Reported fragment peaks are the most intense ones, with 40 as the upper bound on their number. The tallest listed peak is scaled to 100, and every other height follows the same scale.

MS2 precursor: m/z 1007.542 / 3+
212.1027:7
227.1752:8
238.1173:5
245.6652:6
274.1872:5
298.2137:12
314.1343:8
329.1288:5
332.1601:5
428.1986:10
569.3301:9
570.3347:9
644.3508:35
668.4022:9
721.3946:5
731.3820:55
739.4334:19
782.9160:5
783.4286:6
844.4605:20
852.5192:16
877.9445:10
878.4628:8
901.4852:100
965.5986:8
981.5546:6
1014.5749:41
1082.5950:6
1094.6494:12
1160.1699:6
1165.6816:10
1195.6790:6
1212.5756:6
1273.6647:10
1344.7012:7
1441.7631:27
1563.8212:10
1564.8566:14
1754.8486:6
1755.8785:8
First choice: LGVEAVVALLEATPDTPAC(+57.02)VIGLSGNQAVR
Chance of being right: 0.99
Mods: carbamidomethylation on C19
Calculated mass: 3019.6012 Da
Backbone bonds with an ion: 17 of 29
Protein match: ATP-dependent 6-phosphofructokinase (pfkla, E7F9M6)
Taxon: Danio rerio
Peak identities:
227.18  LL internal
274.19  y2+
298.21  ALL internal
314.13  TPD internal
329.13  PAC(+57.02) internal
428.20  PAC(+57.02)V internal
569.33  b6+
644.35  y6+
668.40  b7+
721.39  y14++
731.38  y7+
739.43  b8+
844.46  y8+
852.52  b9+
877.94  y17++
901.49  y9+
965.60  b10+
1014.57  y10+
1094.65  b11+
1165.68  b12+
1273.66  y12+
1344.70  y13+
1441.76  y14+

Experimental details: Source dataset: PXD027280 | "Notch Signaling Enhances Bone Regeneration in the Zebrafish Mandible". The biological source of the sample is Danio rerio. Experimental condition: material: regenerating mandible tissue. Proteins were digested with trypsin. The mass spectrometer was Q Exactive HF. Where isotope peaks gave a fragment's charge, it was converted to its singly charged m/z.